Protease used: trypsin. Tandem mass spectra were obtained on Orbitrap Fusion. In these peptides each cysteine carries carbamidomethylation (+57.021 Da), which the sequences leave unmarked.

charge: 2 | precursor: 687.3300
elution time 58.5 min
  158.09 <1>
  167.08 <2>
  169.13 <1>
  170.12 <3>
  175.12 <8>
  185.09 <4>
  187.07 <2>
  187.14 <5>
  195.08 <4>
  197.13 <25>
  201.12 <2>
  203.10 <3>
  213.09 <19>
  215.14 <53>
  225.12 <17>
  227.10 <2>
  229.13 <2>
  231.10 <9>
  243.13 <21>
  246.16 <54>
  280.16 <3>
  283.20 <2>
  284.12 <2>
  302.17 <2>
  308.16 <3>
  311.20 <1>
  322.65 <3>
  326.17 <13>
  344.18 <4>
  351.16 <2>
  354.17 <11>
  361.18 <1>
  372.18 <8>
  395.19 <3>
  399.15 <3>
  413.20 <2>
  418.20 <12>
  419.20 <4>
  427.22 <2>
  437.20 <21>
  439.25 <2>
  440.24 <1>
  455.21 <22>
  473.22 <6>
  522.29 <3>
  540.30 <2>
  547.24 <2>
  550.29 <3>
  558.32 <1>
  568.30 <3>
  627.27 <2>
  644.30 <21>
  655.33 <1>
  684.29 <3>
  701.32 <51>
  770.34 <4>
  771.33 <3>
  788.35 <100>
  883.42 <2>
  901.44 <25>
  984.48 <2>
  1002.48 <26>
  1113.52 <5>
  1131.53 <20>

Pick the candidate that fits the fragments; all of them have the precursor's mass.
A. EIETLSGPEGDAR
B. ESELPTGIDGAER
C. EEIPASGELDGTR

Option: A; peptide: EIETLSGPEGDAR. b and y ions matched: 16 for A, 2 for B and 3 for C.

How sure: near certain
Annotated peaks: 788.35 -> y8+, 246.16 -> y2+, 215.14 -> a2+, 701.32 -> y7+, 1002.48 -> y10+, 901.44 -> y9+, 455.21 -> b4-H2O+, 644.30 -> y6+, 243.13 -> b2+, 1131.53 -> y11+, 213.09 -> ET-H2O internal, 225.12 -> b2-H2O+, 418.20 -> y4+, 354.17 -> b3-H2O+, 231.10 -> ET internal, 372.18 -> b3+, 175.12 -> y1+, 473.22 -> b4+, 1113.52 -> y11-H2O+, 344.18 -> a3+, 770.34 -> y8-H2O+, 568.30 -> b5-H2O+, 203.10 -> ET-CO internal, 322.65 -> y6++, 684.29 -> y7-NH3+, 771.33 -> y8-NH3+, 399.15 -> PEGD internal, 227.10 -> PE internal, 302.17 -> TLS internal, 229.13 -> y2-NH3+, 351.16 -> y7++, 201.12 -> LS internal, 284.12 -> GPE internal, 547.24 -> y5+, 187.07 -> EG internal, 984.48 -> y10-H2O+, 883.42 -> y9-H2O+, 627.27 -> y6-NH3+, 361.18 -> y3+, 158.09 -> y1-NH3+, 655.33 -> b6-H2O+